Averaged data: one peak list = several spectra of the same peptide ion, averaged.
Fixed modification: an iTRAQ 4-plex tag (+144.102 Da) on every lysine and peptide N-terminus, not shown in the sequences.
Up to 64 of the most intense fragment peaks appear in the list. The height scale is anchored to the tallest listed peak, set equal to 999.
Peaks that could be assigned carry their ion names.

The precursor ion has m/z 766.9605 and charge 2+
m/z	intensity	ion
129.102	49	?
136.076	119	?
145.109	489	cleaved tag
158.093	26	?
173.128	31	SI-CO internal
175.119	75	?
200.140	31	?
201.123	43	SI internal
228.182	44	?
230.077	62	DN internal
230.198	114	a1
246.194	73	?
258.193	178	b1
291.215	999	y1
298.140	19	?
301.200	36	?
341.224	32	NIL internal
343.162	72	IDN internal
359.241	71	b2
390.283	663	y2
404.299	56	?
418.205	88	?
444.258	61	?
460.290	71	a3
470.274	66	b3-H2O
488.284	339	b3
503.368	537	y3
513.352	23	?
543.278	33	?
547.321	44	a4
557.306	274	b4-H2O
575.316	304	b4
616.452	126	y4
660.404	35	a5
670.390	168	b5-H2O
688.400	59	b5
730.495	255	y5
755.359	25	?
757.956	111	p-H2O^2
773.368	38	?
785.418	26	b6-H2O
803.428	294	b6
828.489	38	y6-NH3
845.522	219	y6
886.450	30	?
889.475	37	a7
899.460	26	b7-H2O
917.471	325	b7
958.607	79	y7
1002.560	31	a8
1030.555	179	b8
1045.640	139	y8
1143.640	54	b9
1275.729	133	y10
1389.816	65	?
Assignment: LTESIDNILVK, probability 0.99
Modifications: only the fixed ones
Molecular formula: C63[13C]6H121N15[15N]2O21
Matched intensity: 88%

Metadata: The sample is from Plasmodium falciparum. Fragment ions were generated by HCD.